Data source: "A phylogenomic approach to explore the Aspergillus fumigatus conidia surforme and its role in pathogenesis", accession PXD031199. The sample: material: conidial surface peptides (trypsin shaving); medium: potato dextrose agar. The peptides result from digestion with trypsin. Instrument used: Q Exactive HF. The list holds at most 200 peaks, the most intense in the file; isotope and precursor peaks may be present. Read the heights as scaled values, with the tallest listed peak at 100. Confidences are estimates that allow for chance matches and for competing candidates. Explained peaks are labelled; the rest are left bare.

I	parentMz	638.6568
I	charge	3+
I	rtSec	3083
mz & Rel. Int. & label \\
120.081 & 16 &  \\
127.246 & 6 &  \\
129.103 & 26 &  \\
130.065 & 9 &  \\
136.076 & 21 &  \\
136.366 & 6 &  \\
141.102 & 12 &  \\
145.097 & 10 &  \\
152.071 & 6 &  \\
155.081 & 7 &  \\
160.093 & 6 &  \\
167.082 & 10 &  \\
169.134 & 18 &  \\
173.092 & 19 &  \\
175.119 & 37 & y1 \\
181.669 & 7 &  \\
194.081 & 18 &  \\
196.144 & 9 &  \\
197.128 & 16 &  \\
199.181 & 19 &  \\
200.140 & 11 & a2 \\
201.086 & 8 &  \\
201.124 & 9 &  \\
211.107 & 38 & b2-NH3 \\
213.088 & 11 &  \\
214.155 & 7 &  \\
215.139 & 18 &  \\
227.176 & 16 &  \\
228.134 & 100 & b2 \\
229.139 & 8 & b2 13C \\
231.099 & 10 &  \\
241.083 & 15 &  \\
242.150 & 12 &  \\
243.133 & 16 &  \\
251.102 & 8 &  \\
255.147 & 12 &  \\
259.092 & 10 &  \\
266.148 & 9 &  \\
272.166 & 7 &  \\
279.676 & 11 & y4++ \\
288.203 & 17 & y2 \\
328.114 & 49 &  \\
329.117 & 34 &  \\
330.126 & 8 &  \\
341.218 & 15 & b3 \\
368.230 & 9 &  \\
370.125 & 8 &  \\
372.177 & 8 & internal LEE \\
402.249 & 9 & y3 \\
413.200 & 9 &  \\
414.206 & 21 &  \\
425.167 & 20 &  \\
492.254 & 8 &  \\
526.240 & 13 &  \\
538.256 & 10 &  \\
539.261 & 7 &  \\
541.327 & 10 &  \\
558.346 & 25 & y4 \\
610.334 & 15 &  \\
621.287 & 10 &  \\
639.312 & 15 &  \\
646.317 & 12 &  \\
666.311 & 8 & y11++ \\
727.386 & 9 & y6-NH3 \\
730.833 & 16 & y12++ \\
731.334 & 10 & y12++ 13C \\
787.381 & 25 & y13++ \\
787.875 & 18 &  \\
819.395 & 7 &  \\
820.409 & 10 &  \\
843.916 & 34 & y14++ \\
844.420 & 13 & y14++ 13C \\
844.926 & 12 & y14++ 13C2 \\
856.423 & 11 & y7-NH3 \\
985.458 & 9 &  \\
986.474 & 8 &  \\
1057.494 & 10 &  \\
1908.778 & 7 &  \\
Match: VQLLEEEAEEADRNLR
Estimated confidence: 0.99
Theoretical neutral mass: 1912.9490 Da
Precursor mass error: -0.2 ppm
Intensity explained: 36%
Bonds covered: 8 of 15
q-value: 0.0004
Order not shown by the fragments: V1-Q2, E6-D12